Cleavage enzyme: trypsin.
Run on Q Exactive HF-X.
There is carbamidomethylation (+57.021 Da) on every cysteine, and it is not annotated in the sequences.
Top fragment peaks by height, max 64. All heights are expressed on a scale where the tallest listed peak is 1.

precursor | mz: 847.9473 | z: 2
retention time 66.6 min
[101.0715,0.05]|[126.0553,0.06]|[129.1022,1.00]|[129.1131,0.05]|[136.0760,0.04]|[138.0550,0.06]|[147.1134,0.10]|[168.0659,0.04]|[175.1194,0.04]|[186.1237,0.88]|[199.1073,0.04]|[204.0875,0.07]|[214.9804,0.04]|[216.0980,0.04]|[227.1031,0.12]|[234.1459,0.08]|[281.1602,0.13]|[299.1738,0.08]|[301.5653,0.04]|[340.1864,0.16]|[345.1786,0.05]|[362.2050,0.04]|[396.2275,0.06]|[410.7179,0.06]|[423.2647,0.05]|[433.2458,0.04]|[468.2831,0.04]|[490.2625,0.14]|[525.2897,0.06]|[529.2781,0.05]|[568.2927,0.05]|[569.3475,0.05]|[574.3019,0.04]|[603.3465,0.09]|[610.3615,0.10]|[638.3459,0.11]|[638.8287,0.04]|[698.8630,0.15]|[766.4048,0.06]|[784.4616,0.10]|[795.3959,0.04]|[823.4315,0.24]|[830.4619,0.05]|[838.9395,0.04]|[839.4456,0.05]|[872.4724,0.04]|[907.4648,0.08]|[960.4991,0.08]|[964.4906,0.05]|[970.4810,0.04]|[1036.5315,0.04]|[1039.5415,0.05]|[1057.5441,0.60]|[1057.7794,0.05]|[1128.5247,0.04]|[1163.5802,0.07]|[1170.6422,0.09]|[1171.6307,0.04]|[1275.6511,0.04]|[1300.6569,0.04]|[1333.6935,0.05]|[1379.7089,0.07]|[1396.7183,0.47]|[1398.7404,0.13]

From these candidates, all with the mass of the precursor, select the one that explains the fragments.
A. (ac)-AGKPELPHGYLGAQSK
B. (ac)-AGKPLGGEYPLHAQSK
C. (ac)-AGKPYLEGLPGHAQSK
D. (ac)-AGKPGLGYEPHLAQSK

Option A, (ac)-AGKPELPHGYLGAQSK. Per candidate, the matched b and y ions number 19 for A, 9 for B, 9 for C and 9 for D.

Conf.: 0.99
Explained peaks:
y1-H2O 129.10
int GK 186.12
y10 1057.54
y13 1396.72
y8 823.43
int PEL 340.19
y13(2+) 698.86
y5 490.26
b3-H2O 281.16
int PE 227.10
b6 638.35
y1 147.11
a6 610.36
y6 603.35
y11 1170.64
b3 299.17
y2 234.15
y9 960.50
y13-NH3 1379.71
y7 766.40
b4 396.23
int PHGYL 568.29
y3-NH3 345.18
precursor-NH3(2+) 839.45
y10-H2O 1039.54
y10(2+) 529.28
imm. Q 101.07
b13 1333.69
int PELPH 574.30
imm. Y 136.08
b8 872.47
int KPEL 468.28
precursor-H2O(2+) 838.94
int PE-CO 199.11
y3 362.21
int QS 216.10
y4 433.25